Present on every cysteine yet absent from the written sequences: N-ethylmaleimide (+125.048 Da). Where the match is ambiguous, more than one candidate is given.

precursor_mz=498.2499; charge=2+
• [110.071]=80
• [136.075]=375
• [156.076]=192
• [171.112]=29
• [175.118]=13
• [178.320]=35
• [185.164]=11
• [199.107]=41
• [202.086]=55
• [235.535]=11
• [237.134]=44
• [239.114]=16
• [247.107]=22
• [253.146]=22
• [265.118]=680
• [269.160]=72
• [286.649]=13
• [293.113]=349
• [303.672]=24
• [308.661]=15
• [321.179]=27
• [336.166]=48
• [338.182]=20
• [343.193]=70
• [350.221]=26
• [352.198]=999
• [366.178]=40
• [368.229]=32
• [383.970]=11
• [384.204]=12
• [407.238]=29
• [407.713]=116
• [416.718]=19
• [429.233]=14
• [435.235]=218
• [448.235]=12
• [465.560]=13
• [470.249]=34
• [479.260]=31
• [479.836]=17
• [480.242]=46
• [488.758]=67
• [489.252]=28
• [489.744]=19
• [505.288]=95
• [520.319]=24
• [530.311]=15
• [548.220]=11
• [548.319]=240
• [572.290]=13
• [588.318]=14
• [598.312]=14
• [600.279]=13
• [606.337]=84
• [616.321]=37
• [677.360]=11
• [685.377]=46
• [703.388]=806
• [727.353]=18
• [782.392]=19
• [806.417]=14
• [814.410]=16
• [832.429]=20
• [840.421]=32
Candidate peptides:
  YEPTHVIH (high)
Elemental formula: C46H66N12O13 | Precursor error: -2.0 ppm | Share of listed intensity explained: 87% | Bond coverage: 7 of 7 | Protein: GDP-L-fucose synthase (FGENESH: predicted gene_10.264, A0A0K3CQT2) | Residues: 66-73 | Peptide ends: one end was not made by the enzyme | Residues the ladder does not order: none
Identified fragments: 156.076 -> y1, 269.160 -> y2, 368.229 -> y3, 505.288 -> y4, 253.146 -> y4(2+), 606.337 -> y5, 303.672 -> y5(2+), 703.388 -> y6, 352.198 -> y6(2+), 832.429 -> y7, 416.718 -> y7(2+), 293.113 -> b2, 840.421 -> b7, 350.221 -> y3-H2O, 588.318 -> y5-H2O, 685.377 -> y6-H2O, 343.193 -> y6-H2O(2+), 814.410 -> y7-H2O, 407.713 -> y7-H2O(2+), 265.118 -> a2, 489.252 -> parent-H2O(2+), 489.744 -> parent-NH3(2+), 171.112 -> PT-CO internal, 199.107 -> PT internal, 237.134 -> HV internal, 239.114 -> TH internal, 336.166 -> PTH internal, 338.182 -> THV internal, 435.235 -> PTHV internal, 548.319 -> PTHVI internal, 110.071 -> immonium H, 136.075 -> immonium Y

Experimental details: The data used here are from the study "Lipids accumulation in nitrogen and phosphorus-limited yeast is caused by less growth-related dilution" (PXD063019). The study covers Yarrowia lipolytica and Rhodotorula toruloides. Experimental condition: strain: IFO0880; material: cells; method: label-free data-dependent acquisition, Orbitrap Fusion Lumos. Peptides were produced with trypsin as the protease. Acquired with HCD fragmentation.